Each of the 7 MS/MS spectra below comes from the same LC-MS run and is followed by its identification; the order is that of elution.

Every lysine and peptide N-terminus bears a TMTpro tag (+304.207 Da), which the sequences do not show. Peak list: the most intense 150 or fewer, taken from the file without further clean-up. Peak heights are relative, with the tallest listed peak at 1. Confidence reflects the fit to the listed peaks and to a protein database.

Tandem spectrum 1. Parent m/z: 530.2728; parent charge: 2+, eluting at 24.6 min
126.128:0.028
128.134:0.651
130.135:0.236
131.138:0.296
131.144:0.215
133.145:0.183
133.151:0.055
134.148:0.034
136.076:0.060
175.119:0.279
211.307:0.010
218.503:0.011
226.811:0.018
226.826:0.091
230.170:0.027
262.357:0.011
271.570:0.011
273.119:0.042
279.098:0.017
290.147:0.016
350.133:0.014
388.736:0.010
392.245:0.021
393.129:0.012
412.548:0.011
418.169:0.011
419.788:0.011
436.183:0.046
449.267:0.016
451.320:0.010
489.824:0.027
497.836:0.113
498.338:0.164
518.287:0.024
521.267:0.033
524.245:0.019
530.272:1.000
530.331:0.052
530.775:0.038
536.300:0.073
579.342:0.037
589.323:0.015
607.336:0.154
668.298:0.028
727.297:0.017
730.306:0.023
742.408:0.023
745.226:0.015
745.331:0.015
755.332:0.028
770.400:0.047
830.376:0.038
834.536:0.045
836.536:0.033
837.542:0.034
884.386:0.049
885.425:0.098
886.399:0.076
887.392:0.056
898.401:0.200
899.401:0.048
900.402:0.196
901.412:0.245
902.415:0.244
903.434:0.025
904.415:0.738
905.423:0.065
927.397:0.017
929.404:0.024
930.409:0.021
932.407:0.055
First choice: SGSAYDR
Estimated probability: 0.99
Calculated monoisotopic mass: 1058.5317 Da | Explained intensity: 56% | Bond coverage: 6 of 6
Matched peaks:
ion	m/z
tag reporter	126.128
tag reporter	128.134
tag reporter	130.135
tag reporter	131.138
tag reporter	131.144
tag reporter	133.145
tag reporter	133.151
tag reporter	134.148
immonium Y	136.076
y1	175.119
y2-NH3	273.119
y2	290.147
internal AYD	350.133
b1	392.245
y3-NH3	436.183
b2	449.267
b3-H2O	518.287
p-H2O 2+	521.267
y4	524.245
p 2+	530.272
p 2+ M+1	530.775
b3	536.300
a4	579.342
b4-H2O	589.323
b4	607.336
y6	668.298
a5	742.408
b5	770.400
b6	885.425

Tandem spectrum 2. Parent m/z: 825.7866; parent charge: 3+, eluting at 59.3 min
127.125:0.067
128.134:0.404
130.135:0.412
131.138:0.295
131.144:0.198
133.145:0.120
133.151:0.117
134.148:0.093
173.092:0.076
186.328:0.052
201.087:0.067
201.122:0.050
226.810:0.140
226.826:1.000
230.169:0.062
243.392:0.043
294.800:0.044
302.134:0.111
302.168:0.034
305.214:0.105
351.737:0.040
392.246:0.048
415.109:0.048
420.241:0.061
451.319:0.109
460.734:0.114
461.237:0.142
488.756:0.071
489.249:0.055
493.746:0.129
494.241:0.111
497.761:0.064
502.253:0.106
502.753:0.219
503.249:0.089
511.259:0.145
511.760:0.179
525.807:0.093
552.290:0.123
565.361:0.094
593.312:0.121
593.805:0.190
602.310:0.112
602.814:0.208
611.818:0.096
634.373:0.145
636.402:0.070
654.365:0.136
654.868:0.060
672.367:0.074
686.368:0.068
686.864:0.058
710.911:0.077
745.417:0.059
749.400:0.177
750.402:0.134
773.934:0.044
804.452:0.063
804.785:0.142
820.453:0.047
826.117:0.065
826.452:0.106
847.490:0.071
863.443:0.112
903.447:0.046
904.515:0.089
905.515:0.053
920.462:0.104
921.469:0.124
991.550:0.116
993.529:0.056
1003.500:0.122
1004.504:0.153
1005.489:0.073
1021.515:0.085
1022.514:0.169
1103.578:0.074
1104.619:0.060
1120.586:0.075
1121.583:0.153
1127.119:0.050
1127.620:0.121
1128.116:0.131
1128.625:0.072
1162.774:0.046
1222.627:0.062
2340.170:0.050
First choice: DKM(ox)DAWLSGPNANK
Estimated probability: 0.90
Calculated monoisotopic mass: 2474.3409 Da | Explained intensity: 35% | Bond coverage: 10 of 13
Matched peaks:
ion	m/z
tag reporter	127.125
tag reporter	128.134
tag reporter	130.135
tag reporter	131.138
tag reporter	131.144
tag reporter	133.145
tag reporter	133.151
tag reporter	134.148
tag ion	305.214
a1	392.246
b1	420.241
y1	451.319
y2	565.361
b5 2+	593.312
y3	636.402
y10-H2O 2+	672.367
b6 2+	686.368
b6 2+ M+1	686.864
p-CH4SO 3+	804.452
p-CH4SO 3+ M+1	804.785
y5	847.490
b10 2+	863.443
y6	904.515
y6 M+1	905.515
b11 2+	920.462
y7	991.550
b13-NH3 2+	1004.504
y8	1104.619

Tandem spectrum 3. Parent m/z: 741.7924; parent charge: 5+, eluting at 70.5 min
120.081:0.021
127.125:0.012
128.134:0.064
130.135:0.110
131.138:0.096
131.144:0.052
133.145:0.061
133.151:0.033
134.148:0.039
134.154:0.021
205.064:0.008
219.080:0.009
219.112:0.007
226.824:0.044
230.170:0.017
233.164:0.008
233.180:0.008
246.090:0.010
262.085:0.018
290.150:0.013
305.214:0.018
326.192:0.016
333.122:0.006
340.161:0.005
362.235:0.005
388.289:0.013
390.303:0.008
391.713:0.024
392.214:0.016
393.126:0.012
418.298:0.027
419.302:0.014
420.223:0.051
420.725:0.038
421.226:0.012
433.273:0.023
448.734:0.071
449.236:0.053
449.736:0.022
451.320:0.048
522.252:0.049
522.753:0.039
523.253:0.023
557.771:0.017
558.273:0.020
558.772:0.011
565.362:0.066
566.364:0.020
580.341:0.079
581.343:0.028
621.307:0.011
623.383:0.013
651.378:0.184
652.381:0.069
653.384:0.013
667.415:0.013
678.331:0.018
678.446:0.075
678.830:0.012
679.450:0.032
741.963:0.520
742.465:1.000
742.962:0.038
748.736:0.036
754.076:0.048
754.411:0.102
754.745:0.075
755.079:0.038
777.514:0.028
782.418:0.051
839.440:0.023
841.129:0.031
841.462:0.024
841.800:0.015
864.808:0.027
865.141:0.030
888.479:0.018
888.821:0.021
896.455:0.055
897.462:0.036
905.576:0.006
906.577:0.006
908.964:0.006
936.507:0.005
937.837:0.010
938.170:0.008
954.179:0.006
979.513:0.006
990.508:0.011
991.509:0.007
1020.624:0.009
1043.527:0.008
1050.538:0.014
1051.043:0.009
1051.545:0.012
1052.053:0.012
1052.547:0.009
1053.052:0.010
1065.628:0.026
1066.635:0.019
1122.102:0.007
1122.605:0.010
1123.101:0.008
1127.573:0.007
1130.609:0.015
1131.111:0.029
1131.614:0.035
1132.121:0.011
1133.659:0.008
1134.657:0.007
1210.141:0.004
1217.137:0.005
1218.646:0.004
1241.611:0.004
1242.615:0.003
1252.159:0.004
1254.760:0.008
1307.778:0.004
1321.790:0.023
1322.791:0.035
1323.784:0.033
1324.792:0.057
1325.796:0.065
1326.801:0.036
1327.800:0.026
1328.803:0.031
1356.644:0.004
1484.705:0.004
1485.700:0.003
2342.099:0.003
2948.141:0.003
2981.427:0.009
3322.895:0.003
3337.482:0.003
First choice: GAFAMGGM(ox)AAFIPSKDEEHNNQVLNK
Estimated probability: 0.99
Calculated monoisotopic mass: 3703.9272 Da | Explained intensity: 39% | Bond coverage: 14 of 25
Matched peaks:
ion	m/z
immonium F	120.081
tag reporter	127.125
tag reporter	128.134
tag reporter	130.135
tag reporter	131.138
tag reporter	131.144
tag reporter	133.145
tag reporter	133.151
tag reporter	134.148
tag reporter	134.154
internal MGG	246.090
internal GGM(ox)	262.085
internal AFA	290.150
tag ion	305.214
internal GGM(ox)A	333.122
b1	362.235
internal MGGM(ox)	393.126
b2	433.273
y1	451.320
y2	565.362
y2 M+1	566.364
b3	580.341
b3 M+1	581.343
a4	623.383
b4	651.378
b4 M+1	652.381
b4 M+2	653.384
y3	678.446
y3 M+1	679.450
y14 3+	754.076
y14 3+ M+1	754.411
y14 3+ M+2	754.745
y14 3+ M+3	755.079
y4	777.514
b5	782.418
b6	839.440
b7	896.455
b7 M+1	897.462
y5	905.576
y5 M+1	906.577
internal PSKDEE	990.508
internal PSKDEE M+1	991.509
b9-CH4SO	1050.538
b9-CH4SO M+1	1051.545
b9-CH4SO M+2	1052.547
y14-NH3 2+	1122.102
y14-NH3 2+ M+1	1122.605
y14-NH3 2+ M+2	1123.101
y14 2+	1130.609
y14 2+ M+1	1131.111
y14 2+ M+2	1131.614
y14 2+ M+3	1132.121
y7	1133.659
y7 M+1	1134.657

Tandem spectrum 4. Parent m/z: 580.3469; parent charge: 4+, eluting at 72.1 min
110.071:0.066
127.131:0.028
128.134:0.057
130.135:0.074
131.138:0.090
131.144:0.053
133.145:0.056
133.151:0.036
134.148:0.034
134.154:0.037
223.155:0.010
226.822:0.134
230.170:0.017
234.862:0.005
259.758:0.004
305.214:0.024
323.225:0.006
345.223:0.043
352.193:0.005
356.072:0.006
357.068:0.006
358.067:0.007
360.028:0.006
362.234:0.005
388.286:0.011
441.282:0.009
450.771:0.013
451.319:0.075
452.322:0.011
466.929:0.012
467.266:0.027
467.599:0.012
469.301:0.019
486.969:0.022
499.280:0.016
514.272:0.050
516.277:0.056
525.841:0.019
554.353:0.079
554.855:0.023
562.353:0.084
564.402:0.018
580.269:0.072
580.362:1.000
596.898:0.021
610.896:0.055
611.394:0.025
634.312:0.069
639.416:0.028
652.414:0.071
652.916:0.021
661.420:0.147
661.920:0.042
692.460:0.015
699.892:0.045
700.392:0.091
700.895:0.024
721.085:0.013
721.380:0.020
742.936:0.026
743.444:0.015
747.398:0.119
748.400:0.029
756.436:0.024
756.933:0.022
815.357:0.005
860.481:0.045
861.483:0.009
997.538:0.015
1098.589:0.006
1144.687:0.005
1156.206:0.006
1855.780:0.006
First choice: AKELGITHIISSDLGR
Estimated probability: 0.99
Calculated monoisotopic mass: 2317.3615 Da | Explained intensity: 43% | Bond coverage: 9 of 15
Matched peaks:
ion	m/z
immonium H	110.071
tag reporter	127.131
tag reporter	128.134
tag reporter	130.135
tag reporter	131.138
tag reporter	131.144
tag reporter	133.145
tag reporter	133.151
tag reporter	134.148
tag reporter	134.154
tag ion	305.214
y3	345.223
b3 2+	469.301
b8 3+	486.969
b4 2+	525.841
b5 2+	554.353
b5 2+ M+1	554.855
b10 3+	562.353
b6 2+	610.896
b6 2+ M+1	611.394
y6	634.312
b7-H2O 2+	652.414
b7-H2O 2+ M+1	652.916
b7 2+	661.420
b7 2+ M+1	661.920
y7	747.398
y7 M+1	748.400
y8	860.481
y8 M+1	861.483
y9	997.538
y10	1098.589

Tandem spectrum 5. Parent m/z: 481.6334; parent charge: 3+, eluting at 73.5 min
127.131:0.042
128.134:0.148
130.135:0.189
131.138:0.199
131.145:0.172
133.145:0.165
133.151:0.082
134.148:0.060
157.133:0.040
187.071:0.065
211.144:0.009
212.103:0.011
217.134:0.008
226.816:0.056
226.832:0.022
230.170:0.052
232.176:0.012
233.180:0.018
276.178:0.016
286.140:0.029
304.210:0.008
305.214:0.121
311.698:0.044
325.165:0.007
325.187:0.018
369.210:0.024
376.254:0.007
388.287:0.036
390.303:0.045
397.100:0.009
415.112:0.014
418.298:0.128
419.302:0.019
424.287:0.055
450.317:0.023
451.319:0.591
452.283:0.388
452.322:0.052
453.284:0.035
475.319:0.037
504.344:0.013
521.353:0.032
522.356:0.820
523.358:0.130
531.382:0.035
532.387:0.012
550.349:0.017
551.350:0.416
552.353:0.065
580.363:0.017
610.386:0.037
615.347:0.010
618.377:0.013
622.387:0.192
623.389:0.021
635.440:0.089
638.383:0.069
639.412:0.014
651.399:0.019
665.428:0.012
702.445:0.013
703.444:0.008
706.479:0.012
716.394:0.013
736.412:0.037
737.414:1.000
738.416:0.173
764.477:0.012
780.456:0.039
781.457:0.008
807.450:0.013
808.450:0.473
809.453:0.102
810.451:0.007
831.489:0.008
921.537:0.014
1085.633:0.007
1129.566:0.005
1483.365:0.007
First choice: FVADALAK
Estimated probability: 0.99
Calculated monoisotopic mass: 1441.8790 Da | Explained intensity: 85% | Bond coverage: 7 of 7
Matched peaks:
ion	m/z
tag reporter	127.131
tag reporter	128.134
tag reporter	130.135
tag reporter	131.138
tag reporter	131.145
tag reporter	133.145
tag reporter	133.151
tag reporter	134.148
internal AD	187.071
internal VAD	286.140
tag ion	305.214
a1	424.287
y1	451.319
b1	452.283
y1 M+1	452.322
b1 M+1	453.284
y2-H2O	504.344
y2	522.356
y2 M+1	523.358
b2	551.350
b2 M+1	552.353
b3	622.387
b3 M+1	623.389
y3	635.440
y4	706.479
b4	737.414
b4 M+1	738.416
a5	780.456
a5 M+1	781.457
b5	808.450
b5 M+1	809.453
b5 M+2	810.451
b6	921.537

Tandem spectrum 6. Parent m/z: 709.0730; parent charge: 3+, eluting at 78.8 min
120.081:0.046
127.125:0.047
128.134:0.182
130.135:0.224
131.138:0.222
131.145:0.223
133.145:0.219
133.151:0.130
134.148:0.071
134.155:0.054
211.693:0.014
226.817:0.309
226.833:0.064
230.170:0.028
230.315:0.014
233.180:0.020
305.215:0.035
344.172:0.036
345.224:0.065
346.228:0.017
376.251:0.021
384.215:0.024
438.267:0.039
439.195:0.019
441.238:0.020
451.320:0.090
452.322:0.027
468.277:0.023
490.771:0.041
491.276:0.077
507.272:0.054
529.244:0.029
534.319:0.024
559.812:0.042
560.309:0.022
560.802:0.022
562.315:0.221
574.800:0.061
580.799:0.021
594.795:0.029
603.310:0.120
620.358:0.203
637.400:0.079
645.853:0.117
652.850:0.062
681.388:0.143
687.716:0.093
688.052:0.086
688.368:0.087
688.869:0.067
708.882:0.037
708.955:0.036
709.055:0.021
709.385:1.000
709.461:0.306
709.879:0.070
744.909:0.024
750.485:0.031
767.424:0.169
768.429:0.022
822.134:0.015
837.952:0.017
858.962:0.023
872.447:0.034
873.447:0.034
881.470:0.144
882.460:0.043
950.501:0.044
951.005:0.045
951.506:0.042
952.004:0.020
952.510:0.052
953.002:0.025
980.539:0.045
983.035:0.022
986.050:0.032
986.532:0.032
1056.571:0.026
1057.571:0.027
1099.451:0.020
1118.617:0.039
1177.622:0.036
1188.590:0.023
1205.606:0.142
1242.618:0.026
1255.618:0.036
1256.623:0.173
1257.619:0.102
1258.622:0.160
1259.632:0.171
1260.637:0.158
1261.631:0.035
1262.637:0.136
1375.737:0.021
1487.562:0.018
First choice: RVLSDNEWAIWK
Estimated probability: 0.90
Calculated monoisotopic mass: 2124.1977 Da | Explained intensity: 27% | Bond coverage: 6 of 11
Matched peaks:
ion	m/z
tag reporter	127.125
tag reporter	128.134
tag reporter	130.135
tag reporter	131.138
tag reporter	131.145
tag reporter	133.145
tag reporter	133.151
tag reporter	134.148
tag reporter	134.155
tag ion	305.215
b5 2+	438.267
y1	451.320
y1 M+1	452.322
b7 2+	559.812
b7 2+ M+1	560.309
y2	637.400
b8 2+	652.850
b9 2+	688.368
b9 2+ M+1	688.869
b10 2+	744.909
y3	750.485
b11 2+	837.952
b7	1118.617
b9	1375.737

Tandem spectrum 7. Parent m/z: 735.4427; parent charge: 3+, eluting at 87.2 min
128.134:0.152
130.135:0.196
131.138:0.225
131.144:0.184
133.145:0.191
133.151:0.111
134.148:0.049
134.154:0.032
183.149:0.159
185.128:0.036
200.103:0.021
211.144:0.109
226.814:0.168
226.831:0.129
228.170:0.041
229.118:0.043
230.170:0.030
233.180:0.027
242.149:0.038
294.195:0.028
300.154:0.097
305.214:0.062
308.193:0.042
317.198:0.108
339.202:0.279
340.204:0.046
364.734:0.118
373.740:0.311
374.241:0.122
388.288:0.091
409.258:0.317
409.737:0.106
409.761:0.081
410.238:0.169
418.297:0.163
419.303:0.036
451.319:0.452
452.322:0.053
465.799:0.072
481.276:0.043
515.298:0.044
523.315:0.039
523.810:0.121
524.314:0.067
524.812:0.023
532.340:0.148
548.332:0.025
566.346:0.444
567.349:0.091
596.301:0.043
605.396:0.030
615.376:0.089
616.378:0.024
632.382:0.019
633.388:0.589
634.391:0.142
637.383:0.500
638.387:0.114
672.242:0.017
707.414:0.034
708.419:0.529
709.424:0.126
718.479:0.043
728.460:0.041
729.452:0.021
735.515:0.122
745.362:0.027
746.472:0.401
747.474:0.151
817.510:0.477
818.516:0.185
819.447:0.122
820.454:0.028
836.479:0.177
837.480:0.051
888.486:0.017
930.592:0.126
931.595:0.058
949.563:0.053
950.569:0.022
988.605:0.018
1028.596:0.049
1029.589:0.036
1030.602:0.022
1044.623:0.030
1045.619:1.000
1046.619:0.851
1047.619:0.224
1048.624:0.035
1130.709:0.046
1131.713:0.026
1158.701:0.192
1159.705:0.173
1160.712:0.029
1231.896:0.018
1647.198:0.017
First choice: INTLALDIPLQAADK
Estimated probability: 0.99
Calculated monoisotopic mass: 2203.3073 Da | Explained intensity: 84% | Bond coverage: 14 of 14
Matched peaks:
ion	m/z
tag reporter	128.134
tag reporter	130.135
tag reporter	131.138
tag reporter	131.144
tag reporter	133.145
tag reporter	133.151
tag reporter	134.148
tag reporter	134.154
internal IP-CO	183.149
internal LA	185.128
internal QA	200.103
internal IP	211.144
internal LD	229.118
internal LQ	242.149
internal ALD	300.154
tag ion	305.214
internal PLQ	339.202
internal PLQ M+1	340.204
y5-H2O 2+	409.737
internal PLQA	410.238
b1	418.297
b1 M+1	419.303
y1	451.319
y1 M+1	452.322
internal PLQAA	481.276
y7-NH3 2+	515.298
y7 2+	523.810
y7 2+ M+1	524.314
y7 2+ M+2	524.812
b2	532.340
y2-H2O	548.332
y2	566.346
y2 M+1	567.349
internal PLQAAD	596.301
a3	605.396
b3-H2O	615.376
b3-H2O M+1	616.378
b3	633.388
b3 M+1	634.391
y3	637.383
y3 M+1	638.387
y4	708.419
y4 M+1	709.424
a4	718.479
b4-H2O	728.460
b4	746.472
b4 M+1	747.474
b5	817.510
b5 M+1	818.516
y5-NH3	819.447
y5-NH3 M+1	820.454
y5	836.479
y5 M+1	837.480
b6	930.592
b6 M+1	931.595
y6	949.563
y6 M+1	950.569
b7-NH3	1028.596
b7	1045.619
b7 M+1	1046.619
b7 M+2	1047.619
b7 M+3	1048.624
a8	1130.709
a8 M+1	1131.713
b8	1158.701
b8 M+1	1159.705
b8 M+2	1160.712

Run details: Proteins were cut into peptides with trypsin. Instrument | Orbitrap Fusion Lumos.